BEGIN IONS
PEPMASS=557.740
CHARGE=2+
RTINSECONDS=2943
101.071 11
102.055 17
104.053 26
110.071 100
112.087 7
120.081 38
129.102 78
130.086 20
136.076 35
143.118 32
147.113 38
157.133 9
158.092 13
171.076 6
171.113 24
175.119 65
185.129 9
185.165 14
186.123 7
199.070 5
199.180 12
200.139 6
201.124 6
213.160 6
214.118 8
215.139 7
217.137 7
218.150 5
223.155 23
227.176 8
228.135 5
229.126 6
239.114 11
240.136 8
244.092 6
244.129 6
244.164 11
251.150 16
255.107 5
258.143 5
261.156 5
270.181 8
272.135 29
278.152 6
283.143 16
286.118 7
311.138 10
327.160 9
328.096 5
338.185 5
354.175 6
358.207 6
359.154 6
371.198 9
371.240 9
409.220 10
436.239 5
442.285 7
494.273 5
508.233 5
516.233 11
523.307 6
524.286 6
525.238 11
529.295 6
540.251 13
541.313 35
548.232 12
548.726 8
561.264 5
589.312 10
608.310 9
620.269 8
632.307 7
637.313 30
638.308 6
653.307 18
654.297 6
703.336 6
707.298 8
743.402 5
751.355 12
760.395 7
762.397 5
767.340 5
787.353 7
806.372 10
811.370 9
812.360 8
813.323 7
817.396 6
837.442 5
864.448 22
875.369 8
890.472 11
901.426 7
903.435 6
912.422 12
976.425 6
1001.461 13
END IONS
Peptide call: ESM[+15.9949]NPMAYR
Confidence in the match: 0.75
Competing matches: ESMNPM[+15.9949]AYR [0.15]
The doubt is over which residue is modified.
Source protein: Xylose isomerase (xylA, A0A139KN72); Species: Bacteroides intestinalis
Peak labels (top candidate):
y1	175.119
imm(Y)	136.076
y5	637.313
imm(M)	104.053
a1	102.055
y1-NH3	158.092
y6	751.355
y3	409.220
prec-H2O++	548.726
imm(R-NH3)	112.087
y2	338.185
b2-H2O	199.070

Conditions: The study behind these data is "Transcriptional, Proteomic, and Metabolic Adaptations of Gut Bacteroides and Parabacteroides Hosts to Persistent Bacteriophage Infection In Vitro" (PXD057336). Protease used: trypsin. Data were collected with HCD fragmentation on Orbitrap Exploris 480.